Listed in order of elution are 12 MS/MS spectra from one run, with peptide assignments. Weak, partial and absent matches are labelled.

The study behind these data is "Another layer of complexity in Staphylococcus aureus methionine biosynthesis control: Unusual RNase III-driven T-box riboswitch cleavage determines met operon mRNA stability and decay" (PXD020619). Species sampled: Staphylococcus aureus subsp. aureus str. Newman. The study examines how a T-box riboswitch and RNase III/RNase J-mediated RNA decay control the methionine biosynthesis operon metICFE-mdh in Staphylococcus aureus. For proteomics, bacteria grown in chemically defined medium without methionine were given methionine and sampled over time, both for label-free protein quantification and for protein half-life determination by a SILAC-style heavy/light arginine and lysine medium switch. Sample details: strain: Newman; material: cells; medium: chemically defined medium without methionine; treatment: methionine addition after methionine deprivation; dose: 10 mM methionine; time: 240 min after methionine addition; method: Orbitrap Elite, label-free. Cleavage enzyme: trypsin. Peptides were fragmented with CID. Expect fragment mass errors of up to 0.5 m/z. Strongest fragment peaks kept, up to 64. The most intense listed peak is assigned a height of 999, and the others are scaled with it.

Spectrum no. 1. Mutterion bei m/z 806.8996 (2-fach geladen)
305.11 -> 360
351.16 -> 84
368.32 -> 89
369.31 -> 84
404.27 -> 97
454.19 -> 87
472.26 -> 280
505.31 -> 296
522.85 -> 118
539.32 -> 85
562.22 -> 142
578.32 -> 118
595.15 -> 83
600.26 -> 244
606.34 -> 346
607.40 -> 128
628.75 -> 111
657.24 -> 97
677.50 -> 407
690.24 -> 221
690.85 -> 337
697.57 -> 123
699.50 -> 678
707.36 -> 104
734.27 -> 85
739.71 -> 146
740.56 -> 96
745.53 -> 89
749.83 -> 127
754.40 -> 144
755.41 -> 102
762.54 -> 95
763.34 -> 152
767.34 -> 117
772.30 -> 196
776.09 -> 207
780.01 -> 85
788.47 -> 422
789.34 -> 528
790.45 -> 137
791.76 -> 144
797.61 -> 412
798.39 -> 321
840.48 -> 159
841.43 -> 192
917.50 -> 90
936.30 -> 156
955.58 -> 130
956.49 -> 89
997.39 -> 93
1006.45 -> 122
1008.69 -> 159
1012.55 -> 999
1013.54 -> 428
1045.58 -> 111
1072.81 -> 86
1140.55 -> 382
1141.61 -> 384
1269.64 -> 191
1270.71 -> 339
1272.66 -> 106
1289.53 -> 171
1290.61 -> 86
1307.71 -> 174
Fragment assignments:
  305.11 y3
  404.27 y4
  454.19 b4-H2O
  472.26 b4
  505.31 y5
  600.26 b5
  606.34 y6
  607.40 y6 13C
  657.24 b6
  677.50 y7
  699.50 y13²⁺
  749.83 y14²⁺
  754.40 b7-H2O
  772.30 b7
  797.61 parent-H2O²⁺
  840.48 y8
  917.50 b8-H2O
  955.58 y9
  956.49 y9 13C
  1006.45 b9
  1012.55 y10
  1013.54 y10 13C
  1140.55 y11
  1269.64 y12
  1289.53 b12-H2O
  1307.71 b12
Candidate: LTQEQGDYATTVSAK as its M+1 isotope
Chance of being right: 99%
Competing matches: none in contention
Matched intensity: 53%
Backbone bonds with an ion: 12 of 14
Protein's organism: Staphylococcus aureus
Residues the ladder does not order: S13-K15

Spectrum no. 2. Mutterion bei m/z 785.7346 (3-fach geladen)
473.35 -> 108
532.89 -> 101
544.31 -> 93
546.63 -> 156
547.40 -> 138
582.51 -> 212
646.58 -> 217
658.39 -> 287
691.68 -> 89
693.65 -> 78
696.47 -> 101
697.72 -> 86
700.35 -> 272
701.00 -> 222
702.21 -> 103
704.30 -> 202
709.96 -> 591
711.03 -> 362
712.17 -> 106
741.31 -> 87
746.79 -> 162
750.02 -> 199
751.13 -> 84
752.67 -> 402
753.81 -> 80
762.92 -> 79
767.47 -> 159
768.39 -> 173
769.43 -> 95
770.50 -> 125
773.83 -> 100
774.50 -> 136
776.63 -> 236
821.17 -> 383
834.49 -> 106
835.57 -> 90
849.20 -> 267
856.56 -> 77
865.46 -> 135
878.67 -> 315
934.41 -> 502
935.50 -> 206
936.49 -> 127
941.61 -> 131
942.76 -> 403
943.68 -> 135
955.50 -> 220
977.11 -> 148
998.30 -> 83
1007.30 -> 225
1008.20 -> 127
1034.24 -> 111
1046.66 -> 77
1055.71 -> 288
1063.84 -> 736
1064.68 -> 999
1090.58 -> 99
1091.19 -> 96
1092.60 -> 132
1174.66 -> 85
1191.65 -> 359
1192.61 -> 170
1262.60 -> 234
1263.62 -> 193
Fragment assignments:
  473.35 y4
  544.31 y5
  582.51 b11²⁺
  646.58 b12²⁺
  658.39 y6
  700.35 y12²⁺
  709.96 y19³⁺
  750.02 y13²⁺
  752.67 y20³⁺
  768.39 b7-NH3
  821.17 y15²⁺
  849.20 b15²⁺
  856.56 b8
  878.67 y16²⁺
  934.41 y8
  935.50 y8 13C
  941.61 b17²⁺
  942.76 y17²⁺
  955.50 b9
  977.11 b18²⁺
  1007.30 y18²⁺
  1034.24 b19²⁺
  1063.84 y19²⁺
  1090.58 b20²⁺
  1092.60 b10
  1191.65 y10
  1192.61 y10 13C
  1262.60 y11
  1263.62 y11 13C
Candidate: VKNEKDAAVHAQEFENAANLR as its M+1 isotope
Chance of being right: 99%
Competing matches: none in contention
Matched intensity: 58%
Backbone bonds with an ion: 18 of 20
Protein's organism: Staphylococcus aureus
Residues the ladder does not order: F14-E15

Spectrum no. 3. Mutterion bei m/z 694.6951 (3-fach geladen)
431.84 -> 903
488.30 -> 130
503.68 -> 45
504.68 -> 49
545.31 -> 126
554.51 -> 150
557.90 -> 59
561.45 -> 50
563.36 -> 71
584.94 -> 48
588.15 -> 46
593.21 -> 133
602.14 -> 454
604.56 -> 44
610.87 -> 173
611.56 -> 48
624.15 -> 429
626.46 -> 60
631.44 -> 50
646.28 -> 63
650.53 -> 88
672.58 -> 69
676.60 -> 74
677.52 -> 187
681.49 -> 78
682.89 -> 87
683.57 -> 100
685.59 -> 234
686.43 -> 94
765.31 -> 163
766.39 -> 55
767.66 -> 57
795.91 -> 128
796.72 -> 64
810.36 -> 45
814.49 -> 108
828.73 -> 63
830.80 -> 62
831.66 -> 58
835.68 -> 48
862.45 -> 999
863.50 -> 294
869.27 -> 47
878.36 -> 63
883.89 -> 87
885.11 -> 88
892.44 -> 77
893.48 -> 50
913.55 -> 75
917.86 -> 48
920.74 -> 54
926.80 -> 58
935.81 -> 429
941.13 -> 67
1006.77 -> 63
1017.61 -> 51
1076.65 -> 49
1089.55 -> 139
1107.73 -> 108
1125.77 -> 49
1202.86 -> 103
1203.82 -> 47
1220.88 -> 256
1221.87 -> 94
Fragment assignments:
  431.84 y8²⁺
  488.30 y9²⁺
  545.31 b10-H2O²⁺
  554.51 b10²⁺
  593.21 y5
  602.14 b11-H2O²⁺
  610.87 b11²⁺
  624.15 y17³⁺
  650.53 y6 or b12-H2O²⁺
  765.31 y7
  766.39 y7 13C
  828.73 y15²⁺
  862.45 y8
  863.50 y8 13C
  935.81 y17²⁺
  1006.77 b9
  1076.65 y10
  1107.73 b10
  1220.88 b11
  1221.87 b11 13C
Candidate: IVDVEIHTVTLPN(deam)GETSTR
Chance of being right: 98%
Competing matches: none in contention
Matched intensity: 62%
Backbone bonds with an ion: 7 of 18
Protein's organism: Staphylococcus aureus
Residues the ladder does not order: I1-V2, D3-V4, E5-V9, N13-G14, E15-R19

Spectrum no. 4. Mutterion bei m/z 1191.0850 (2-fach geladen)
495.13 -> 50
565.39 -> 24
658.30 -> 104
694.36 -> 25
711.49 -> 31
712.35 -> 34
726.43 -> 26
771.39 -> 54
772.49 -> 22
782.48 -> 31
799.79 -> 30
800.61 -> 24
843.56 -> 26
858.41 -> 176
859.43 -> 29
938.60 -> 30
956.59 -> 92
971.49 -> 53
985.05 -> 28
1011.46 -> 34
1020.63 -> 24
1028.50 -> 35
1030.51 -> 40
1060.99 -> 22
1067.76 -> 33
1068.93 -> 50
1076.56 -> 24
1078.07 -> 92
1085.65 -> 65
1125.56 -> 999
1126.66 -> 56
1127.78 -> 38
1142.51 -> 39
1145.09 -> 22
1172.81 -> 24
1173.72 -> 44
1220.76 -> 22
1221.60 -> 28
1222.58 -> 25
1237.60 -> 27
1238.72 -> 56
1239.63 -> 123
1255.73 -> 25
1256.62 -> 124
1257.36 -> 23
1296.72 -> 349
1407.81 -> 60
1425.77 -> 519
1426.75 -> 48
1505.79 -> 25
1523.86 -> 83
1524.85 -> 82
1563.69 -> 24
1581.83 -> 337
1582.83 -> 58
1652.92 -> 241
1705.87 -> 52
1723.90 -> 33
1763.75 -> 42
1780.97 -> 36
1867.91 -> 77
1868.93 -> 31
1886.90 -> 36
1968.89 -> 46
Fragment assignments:
  495.13 y4
  658.30 y5
  711.49 b7-H2O
  712.35 b7-NH3
  771.39 y6
  858.41 y7
  859.43 y7 13C
  938.60 b10-H2O
  956.59 b10
  971.49 y8
  985.05 y19²⁺
  1020.63 y20²⁺
  1028.50 y9
  1078.07 y21²⁺
  1085.65 b11
  1125.56 y10
  1126.66 y10 13C
  1142.51 b12
  1221.60 y11-H2O
  1238.72 b13-H2O
  1239.63 y11
  1256.62 b13
  1296.72 y12
  1407.81 y13-H2O
  1425.77 y13
  1426.75 y13 13C
  1505.79 b16-H2O
  1523.86 b16
  1563.69 y15-H2O
  1581.83 y15
  1652.92 y16
  1705.87 b18-H2O
  1723.90 b18
  1780.97 y17
  1867.91 y18
  1886.90 b19
  1968.89 y19
Candidate: IIN(deam)ATSQAGVEGNPGLSLYC(cam)STK
Chance of being right: 95%
Competing matches: none in contention
Matched intensity: 83%
Backbone bonds with an ion: 17 of 22
Protein's organism: Staphylococcus aureus
Residues the ladder does not order: G9-V10, C20-K23

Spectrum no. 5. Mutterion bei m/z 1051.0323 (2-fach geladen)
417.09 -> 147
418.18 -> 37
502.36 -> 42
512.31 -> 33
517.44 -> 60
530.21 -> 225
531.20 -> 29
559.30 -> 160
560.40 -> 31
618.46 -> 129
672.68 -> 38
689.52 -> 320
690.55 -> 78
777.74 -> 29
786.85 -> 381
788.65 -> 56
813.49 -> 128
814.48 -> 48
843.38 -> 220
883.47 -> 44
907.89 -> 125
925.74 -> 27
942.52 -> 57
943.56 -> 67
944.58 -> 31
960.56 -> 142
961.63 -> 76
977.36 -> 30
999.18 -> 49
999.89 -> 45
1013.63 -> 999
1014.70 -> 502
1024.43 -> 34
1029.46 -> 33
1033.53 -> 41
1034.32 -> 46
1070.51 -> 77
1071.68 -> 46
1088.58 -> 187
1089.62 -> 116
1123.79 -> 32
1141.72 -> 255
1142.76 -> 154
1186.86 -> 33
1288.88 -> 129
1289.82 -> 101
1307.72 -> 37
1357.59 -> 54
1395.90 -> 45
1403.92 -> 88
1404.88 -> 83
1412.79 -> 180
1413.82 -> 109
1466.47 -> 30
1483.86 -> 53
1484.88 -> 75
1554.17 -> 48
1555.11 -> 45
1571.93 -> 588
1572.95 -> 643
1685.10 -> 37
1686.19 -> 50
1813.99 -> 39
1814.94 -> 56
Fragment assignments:
  417.09 b3
  418.18 b3 13C
  502.36 a4
  512.31 b4-H2O
  517.44 y4
  530.21 b4
  531.20 b4 13C
  618.46 y5
  689.52 y6
  690.55 y6 13C
  786.85 y14²⁺
  788.65 y7
  813.49 b7
  814.48 b7 13C
  843.38 y15²⁺
  907.89 y16²⁺
  942.52 b8-H2O
  960.56 b8
  961.63 b8 13C
  1013.63 y9
  1014.70 y9 13C
  1070.51 b9-H2O
  1088.58 b9
  1089.62 b9 13C
  1123.79 y10-H2O
  1141.72 y10
  1142.76 y10 13C
  1288.88 y11
  1289.82 y11 13C
  1395.90 b12-NH3
  1403.92 y12
  1404.88 y12 13C
  1412.79 b12
  1413.82 b12 13C
  1483.86 b13
  1571.93 y14
  1572.95 y14 13C
  1685.10 y15
Candidate: (cam)-TEELPADFQPQVATTQLR
Chance of being right: 65%
Competing matches: TE(cam)ELPADFQPQVATTQLR (5%)
The fragments leave the site open.

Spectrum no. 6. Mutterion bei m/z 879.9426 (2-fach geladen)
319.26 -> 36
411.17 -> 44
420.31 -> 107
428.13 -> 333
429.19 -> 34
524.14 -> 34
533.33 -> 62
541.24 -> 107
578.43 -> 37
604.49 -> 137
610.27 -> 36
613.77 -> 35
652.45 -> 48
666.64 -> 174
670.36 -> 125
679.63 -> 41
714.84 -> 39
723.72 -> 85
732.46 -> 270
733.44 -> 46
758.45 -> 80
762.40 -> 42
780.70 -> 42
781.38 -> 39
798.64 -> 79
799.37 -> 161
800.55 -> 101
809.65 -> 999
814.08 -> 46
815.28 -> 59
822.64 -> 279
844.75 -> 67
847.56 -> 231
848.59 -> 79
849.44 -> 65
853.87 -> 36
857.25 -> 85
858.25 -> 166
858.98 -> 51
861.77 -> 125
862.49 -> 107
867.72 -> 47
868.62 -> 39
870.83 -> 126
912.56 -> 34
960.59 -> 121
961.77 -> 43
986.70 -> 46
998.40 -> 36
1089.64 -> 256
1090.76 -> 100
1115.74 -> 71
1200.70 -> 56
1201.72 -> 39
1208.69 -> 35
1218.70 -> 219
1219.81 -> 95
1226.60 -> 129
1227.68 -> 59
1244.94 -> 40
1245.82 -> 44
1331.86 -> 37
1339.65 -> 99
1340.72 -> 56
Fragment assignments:
  319.26 y3
  411.17 b4-NH3
  420.31 y4
  428.13 b4
  429.19 b4 13C
  524.14 b5-NH3
  533.33 y5
  541.24 b5
  604.49 y6
  666.64 y12²⁺
  670.36 b6
  732.46 y7
  733.44 y7 13C
  781.38 b7-H2O
  799.37 b7
  800.55 b7 13C
  809.65 y15²⁺
  847.56 y8
  848.59 y8 13C
  870.83 parent-H2O²⁺
  912.56 b8
  960.59 y9
  961.77 y9 13C
  1089.64 y10
  1090.76 y10 13C
  1200.70 y11-H2O
  1208.69 b11-H2O
  1218.70 y11
  1219.81 y11 13C
  1226.60 b11
  1227.68 b11 13C
  1331.86 y12
  1339.65 b12
  1340.72 b12 13C
Candidate: (+26)-DGNDLEEIDKAITTAK
Chance of being right: 85%
Competing matches: none in contention
Matched intensity: 70%
Backbone bonds with an ion: 11 of 15
Protein's organism: Staphylococcus aureus
Residues the ladder does not order: G2-D4, T14-K16

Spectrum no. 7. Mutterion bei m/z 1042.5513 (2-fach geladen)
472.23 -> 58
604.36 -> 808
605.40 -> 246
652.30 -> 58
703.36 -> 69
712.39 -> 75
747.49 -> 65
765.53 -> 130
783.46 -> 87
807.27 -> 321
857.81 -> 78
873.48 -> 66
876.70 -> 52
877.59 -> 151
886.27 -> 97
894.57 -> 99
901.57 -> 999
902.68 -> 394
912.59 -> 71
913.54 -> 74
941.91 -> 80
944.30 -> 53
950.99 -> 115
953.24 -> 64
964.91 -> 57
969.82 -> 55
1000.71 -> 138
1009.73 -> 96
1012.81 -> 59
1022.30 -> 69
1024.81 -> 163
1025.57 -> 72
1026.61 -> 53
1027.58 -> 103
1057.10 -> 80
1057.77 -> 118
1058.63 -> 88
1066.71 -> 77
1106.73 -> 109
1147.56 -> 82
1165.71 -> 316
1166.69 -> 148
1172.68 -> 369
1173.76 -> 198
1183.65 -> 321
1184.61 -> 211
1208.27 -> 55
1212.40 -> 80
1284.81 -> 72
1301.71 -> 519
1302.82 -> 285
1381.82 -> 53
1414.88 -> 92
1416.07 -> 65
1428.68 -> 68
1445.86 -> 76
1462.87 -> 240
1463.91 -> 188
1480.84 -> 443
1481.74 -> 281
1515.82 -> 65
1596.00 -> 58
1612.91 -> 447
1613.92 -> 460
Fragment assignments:
  472.23 b5
  604.36 y5
  605.40 y5 13C
  652.30 b7-H2O
  703.36 y6
  765.53 b8-H2O
  783.46 b8
  807.27 y15²⁺
  886.27 y17²⁺
  894.57 b9-H2O
  901.57 y8
  902.68 y8 13C
  912.59 b9
  1000.71 y9
  1027.58 b10
  1057.77 y10
  1058.63 y10 13C
  1165.71 b12-H2O
  1166.69 b12-H2O 13C
  1172.68 y11
  1173.76 y11 13C
  1183.65 b12
  1184.61 b12 13C
  1284.81 y12-NH3
  1301.71 y12
  1302.82 y12 13C
  1381.82 b14
  1414.88 y13
  1416.07 y13 13C
  1462.87 b15-H2O
  1463.91 b15-H2O 13C
  1480.84 b15
  1481.74 b15 13C
  1515.82 y14
  1596.00 y15-NH3
  1612.91 y15
  1613.92 y15 13C
Candidate: AIEGTPTIEN(deam)GVPTVPNVFK
Chance of being right: 95%
Competing matches: none in contention
Matched intensity: 80%
Backbone bonds with an ion: 11 of 19
Protein's organism: Staphylococcus aureus
Residues the ladder does not order: A1-E3, G4-T5, P13-T14, P16-K20

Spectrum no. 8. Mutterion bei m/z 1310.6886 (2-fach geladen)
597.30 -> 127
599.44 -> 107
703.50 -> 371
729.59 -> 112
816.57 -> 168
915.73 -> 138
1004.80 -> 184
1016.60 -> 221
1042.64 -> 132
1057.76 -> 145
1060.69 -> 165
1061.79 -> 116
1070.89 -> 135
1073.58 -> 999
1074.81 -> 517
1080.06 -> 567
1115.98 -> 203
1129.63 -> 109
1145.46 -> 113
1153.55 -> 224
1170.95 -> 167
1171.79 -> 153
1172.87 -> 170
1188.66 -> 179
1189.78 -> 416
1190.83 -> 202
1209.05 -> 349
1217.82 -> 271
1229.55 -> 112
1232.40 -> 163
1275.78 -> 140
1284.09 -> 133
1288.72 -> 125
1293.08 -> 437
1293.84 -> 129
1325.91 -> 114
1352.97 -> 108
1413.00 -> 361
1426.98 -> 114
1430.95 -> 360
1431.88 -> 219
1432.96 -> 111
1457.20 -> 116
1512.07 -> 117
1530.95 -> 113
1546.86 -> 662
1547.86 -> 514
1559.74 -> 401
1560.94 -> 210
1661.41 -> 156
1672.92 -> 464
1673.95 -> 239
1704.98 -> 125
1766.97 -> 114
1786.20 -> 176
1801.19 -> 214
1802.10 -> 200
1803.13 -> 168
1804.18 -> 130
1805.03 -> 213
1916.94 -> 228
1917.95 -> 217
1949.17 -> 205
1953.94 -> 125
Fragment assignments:
  703.50 y6
  816.57 y7
  915.73 y8
  1016.60 y9
  1042.64 b9-H2O
  1060.69 b9
  1061.79 b9 13C
  1073.58 y10
  1080.06 y19²⁺
  1153.55 y20²⁺
  1172.87 b10-NH3
  1188.66 y11
  1189.78 b10
  1190.83 b10 13C
  1275.78 a11
  1430.95 y13
  1546.86 b13
  1547.86 b13 13C
  1559.74 y14
  1560.94 y14 13C
  1672.92 y15
  1673.95 y15 13C
  1704.98 b15
  1801.19 y16
  1802.10 y16 13C
  1916.94 b17
  1917.95 b17 13C
Candidate: GEQFPIFKLENQDGTVITNDILK as its M+1 isotope
Chance of being right: 95%
Competing matches: none in contention
Matched intensity: 55%
Backbone bonds with an ion: 12 of 22
Protein's organism: Staphylococcus aureus
Residues the ladder does not order: G1-Q3, P5-F7, N11-Q12, T18-K23

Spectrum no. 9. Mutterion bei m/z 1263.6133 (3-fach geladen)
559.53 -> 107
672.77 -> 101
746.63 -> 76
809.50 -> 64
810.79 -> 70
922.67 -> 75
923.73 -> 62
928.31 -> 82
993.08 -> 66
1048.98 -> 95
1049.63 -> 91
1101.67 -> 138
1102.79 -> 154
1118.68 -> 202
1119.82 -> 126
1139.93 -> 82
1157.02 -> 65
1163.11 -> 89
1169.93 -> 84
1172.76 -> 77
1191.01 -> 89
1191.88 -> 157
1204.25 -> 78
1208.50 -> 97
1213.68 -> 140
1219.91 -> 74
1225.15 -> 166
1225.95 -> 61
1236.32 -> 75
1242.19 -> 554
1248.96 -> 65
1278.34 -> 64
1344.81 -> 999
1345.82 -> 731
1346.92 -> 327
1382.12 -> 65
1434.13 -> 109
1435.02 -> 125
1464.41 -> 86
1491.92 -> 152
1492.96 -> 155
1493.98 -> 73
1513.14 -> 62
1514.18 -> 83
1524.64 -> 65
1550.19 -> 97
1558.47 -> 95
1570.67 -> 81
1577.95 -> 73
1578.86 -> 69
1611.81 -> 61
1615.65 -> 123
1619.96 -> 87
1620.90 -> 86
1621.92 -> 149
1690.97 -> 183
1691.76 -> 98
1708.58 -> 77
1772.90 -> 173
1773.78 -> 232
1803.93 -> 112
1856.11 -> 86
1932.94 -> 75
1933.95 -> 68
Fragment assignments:
  559.53 y5
  746.63 y13²⁺
  809.50 y7
  922.67 y8
  928.31 y16²⁺
  1048.98 y18²⁺
  1101.67 y10-NH3
  1118.68 y10
  1119.82 y10 13C
  1213.68 b22-H2O²⁺
  1219.91 y21²⁺
  1225.15 y33³⁺
  1344.81 y12
  1345.82 y12 13C
  1434.13 b26²⁺ or y25²⁺
  1491.92 y13
  1492.96 y13 13C
  1514.18 y26²⁺
  1570.67 y27²⁺
  1615.65 b29²⁺
  1708.58 b31²⁺
  1772.90 b32²⁺
Candidate: DTGTGDTLC(cam)GEKN(deam)DIILESM(ox)EFPEPVIHLSVEPK as its M+1 isotope
Chance of being right: 55%
Competing matches: DTGTGDTLC(cam)GEKNDIILESM(ox)EFPEPVIHLSVEPK as its M+2 isotope (35%)
The extra dalton could be deamidation or an isotope peak.
Protein's organism: Staphylococcus aureus

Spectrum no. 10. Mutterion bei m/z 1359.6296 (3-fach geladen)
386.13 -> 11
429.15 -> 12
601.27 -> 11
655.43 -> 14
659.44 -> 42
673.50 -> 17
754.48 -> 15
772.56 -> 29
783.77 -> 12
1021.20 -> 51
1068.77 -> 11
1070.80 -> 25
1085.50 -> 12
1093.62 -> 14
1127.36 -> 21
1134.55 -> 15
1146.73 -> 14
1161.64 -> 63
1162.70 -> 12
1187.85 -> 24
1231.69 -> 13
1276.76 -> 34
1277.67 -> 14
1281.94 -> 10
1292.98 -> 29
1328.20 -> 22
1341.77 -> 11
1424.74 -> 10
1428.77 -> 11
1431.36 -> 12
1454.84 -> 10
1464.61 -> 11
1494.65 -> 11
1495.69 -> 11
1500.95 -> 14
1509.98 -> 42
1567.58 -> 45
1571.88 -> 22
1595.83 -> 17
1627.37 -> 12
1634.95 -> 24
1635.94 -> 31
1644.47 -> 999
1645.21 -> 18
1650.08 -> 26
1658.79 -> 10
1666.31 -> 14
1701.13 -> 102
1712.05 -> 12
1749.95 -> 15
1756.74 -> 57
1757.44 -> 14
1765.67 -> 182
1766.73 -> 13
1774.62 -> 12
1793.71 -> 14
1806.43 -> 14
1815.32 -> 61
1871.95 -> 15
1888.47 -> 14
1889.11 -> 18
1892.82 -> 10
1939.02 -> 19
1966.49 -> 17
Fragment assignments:
  772.56 b7-H2O
  1021.20 y20²⁺
  1070.80 y21²⁺
  1127.36 y22²⁺
  1161.64 y11
  1162.70 y11 13C
  1276.76 y12
  1277.67 y12 13C
  1292.98 y36³⁺
  1509.98 y28²⁺
  1567.58 y29²⁺
  1644.47 y31²⁺
  1701.13 y32²⁺
  1765.67 y33²⁺
  1815.32 y34²⁺
Candidate: TVTFVELPGDEEESYQIVGSAESDAFN(deam)GKISNESPMAK
Chance of being right: 70%
Competing matches: TVTFVELPGDEEESYQIVGSAESDAFNGKISN(deam)ESPMAK (10%)
The fragments leave the site open.

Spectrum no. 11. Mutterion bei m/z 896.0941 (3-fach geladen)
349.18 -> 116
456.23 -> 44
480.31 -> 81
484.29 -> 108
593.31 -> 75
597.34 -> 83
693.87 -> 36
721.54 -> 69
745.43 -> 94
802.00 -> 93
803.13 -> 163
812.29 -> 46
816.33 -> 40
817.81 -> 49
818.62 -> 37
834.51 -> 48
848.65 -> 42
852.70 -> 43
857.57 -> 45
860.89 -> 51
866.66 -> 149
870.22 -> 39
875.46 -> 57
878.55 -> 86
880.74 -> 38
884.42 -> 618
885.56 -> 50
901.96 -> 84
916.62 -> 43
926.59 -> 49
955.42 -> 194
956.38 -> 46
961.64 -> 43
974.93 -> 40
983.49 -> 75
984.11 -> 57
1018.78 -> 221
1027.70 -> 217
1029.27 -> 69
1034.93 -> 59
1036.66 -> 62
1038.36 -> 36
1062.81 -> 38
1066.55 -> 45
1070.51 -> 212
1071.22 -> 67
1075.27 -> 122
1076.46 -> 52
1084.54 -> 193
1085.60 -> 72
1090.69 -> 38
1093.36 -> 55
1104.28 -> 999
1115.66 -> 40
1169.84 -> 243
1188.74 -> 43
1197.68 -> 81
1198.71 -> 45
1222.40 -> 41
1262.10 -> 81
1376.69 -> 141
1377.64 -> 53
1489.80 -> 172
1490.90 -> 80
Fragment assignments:
  349.18 y3
  480.31 y4
  484.29 b5-H2O
  593.31 y5
  597.34 b6-H2O
  721.54 y6
  745.43 b14²⁺
  802.00 b15²⁺
  857.57 b16-H2O²⁺
  866.66 b16²⁺
  884.42 y7
  885.56 y7 13C
  901.96 b17²⁺
  916.62 b9
  955.42 y8
  956.38 y8 13C
  983.49 b18²⁺
  1027.70 y18-H2O²⁺
  1036.66 y18²⁺
  1066.55 y9-H2O
  1084.54 y9
  1085.60 y9 13C
  1093.36 y19²⁺
  1104.28 b20²⁺
  1169.84 b21²⁺ or y21-NH3²⁺
  1197.68 y10
  1198.71 y10 13C
  1376.69 b13
  1377.64 b13 13C
  1489.80 b14
  1490.90 b14 13C
Candidate: ESN(deam)GLIDSVTDDEILEAYQLMTTK
Chance of being right: 90%
Competing matches: none in contention
Matched intensity: 68%
Backbone bonds with an ion: 12 of 23
Protein's organism: Staphylococcus aureus
Residues the ladder does not order: E1-L5, D7-V9, T10-E13, T22-K24

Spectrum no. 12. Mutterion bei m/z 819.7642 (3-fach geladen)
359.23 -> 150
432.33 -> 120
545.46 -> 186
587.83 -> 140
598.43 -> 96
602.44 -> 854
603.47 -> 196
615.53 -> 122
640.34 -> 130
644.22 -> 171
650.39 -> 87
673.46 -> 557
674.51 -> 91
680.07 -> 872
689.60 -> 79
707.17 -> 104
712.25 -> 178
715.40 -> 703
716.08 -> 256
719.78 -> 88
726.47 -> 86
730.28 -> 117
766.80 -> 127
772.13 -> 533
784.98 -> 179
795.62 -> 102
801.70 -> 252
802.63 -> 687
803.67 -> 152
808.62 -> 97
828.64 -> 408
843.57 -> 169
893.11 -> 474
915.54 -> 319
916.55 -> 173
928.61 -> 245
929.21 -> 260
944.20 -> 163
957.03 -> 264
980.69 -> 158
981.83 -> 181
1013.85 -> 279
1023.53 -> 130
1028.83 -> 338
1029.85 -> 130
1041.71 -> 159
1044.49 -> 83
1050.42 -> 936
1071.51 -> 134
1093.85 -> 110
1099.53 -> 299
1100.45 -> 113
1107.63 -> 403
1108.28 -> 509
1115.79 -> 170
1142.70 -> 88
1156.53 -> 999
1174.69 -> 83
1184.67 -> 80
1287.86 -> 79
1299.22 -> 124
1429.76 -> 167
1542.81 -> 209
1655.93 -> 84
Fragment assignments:
  359.23 b3
  432.33 y4
  545.46 y5
  598.43 b6
  602.44 y6
  603.47 y6 13C
  673.46 y7
  674.51 y7 13C
  680.07 b13²⁺
  712.25 b7
  715.40 b14²⁺
  772.13 b15²⁺
  802.63 y8
  803.67 y8 13C
  828.64 b16²⁺
  893.11 b17²⁺
  915.54 y9
  916.55 y9 13C
  928.61 b18²⁺
  957.03 b19²⁺
  1013.85 b20²⁺
  1028.83 y10
  1029.85 y10 13C
  1050.42 y21²⁺
  1071.51 b21²⁺
  1099.53 b22²⁺ or y11
  1107.63 y22²⁺
  1156.53 b11-H2O or b23²⁺
  1174.69 b11
  1287.86 b12
  1429.76 b14
  1542.81 b15
  1655.93 b16
Candidate: (cam)-SVDPAANPYMALAAILEAGLDGIK
Chance of being right: 65%
Competing matches: none in contention